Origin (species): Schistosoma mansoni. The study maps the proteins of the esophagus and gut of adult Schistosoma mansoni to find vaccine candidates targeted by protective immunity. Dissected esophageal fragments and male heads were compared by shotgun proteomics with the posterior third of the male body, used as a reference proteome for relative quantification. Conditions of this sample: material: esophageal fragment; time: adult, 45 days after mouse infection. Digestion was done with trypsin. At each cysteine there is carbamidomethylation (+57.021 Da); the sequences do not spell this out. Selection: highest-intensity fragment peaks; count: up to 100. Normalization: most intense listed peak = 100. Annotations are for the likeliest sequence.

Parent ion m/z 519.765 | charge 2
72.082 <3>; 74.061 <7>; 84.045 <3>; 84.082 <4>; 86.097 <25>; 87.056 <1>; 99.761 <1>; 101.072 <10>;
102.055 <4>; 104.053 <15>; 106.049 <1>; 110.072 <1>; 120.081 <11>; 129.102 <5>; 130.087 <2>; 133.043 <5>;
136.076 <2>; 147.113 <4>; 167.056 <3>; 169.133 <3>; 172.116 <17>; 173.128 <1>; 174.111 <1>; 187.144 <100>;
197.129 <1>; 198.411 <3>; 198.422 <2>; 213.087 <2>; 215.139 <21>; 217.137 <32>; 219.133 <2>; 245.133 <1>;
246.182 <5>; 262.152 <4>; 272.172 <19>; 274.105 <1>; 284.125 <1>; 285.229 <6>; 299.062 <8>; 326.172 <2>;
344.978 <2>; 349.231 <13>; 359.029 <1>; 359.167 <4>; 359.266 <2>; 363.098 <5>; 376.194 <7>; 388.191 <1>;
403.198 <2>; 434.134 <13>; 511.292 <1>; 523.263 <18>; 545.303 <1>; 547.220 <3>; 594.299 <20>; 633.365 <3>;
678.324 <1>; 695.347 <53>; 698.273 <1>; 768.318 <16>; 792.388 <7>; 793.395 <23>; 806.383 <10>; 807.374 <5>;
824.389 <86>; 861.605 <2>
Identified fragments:
262.152	y(2)
376.194	y(3)
523.263	y(4)
594.299	y(5)
695.347	y(6)
824.389	y(7)
215.139	b(2)
359.167	y(3)-NH3
678.324	y(6)-NH3
806.383	y(7)-H2O
197.129	b(2)-H2O
326.172	b(3)-H2O
74.061	a(1)
187.144	a(2)
84.045	imm. E-H2O
86.097	imm. L/I
87.056	imm. N
102.055	imm. E
120.081	imm. F
Candidates:
- TLETAFNSR - high, 99%
Elemental formula: C44H71N13O16
Theoretical neutral mass: 1037.5142 Da
Matched intensity: 59%
Backbone bonds with an ion: 6 of 8
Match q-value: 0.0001